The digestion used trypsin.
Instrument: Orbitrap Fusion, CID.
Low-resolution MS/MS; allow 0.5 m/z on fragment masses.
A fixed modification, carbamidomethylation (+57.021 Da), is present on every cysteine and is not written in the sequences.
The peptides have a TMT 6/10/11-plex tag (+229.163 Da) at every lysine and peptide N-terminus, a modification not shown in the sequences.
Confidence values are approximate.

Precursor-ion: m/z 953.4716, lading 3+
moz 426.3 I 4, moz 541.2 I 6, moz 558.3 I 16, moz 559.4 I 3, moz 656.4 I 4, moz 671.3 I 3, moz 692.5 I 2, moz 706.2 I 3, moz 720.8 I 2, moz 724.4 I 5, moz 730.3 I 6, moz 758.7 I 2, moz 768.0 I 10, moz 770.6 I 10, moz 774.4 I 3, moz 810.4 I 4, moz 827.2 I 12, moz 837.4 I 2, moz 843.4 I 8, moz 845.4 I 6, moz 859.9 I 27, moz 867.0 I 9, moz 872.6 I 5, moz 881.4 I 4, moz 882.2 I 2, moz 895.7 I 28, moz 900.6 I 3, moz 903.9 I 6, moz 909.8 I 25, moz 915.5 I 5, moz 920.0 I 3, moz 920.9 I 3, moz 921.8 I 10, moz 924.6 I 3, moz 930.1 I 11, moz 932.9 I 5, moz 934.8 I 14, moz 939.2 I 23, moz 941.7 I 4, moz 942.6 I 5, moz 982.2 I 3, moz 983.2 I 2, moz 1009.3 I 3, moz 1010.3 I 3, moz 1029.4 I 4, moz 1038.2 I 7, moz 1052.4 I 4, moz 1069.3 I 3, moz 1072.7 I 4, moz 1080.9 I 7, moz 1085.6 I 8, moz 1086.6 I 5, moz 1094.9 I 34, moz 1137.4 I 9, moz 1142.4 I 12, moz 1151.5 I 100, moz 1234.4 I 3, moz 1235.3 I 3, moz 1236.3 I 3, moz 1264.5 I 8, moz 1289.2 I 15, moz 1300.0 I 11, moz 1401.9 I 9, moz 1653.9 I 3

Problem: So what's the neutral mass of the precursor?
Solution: It comes to 2857.393 Da, via (m/z − 1.00728) × 3.

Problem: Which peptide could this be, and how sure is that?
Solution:
1) PTYFREEEEEIHSPTLLPEAQN (99%)

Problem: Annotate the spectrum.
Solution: 558.3 -> y5; 671.3 -> y6; 770.6 -> b10²⁺; 827.2 -> b11²⁺; 895.7 -> b12²⁺; 939.2 -> b13²⁺; 1038.2 -> b15²⁺; 1094.9 -> b16²⁺; 1151.5 -> b17²⁺; 768.0 -> b17³⁺; 843.4 -> b19³⁺; 1300.0 -> b20²⁺; 867.0 -> b20³⁺; 541.2 -> y5-NH3; 930.1 -> b13-H2O²⁺; 1085.6 -> b16-H2O²⁺; 559.4 -> y5 13C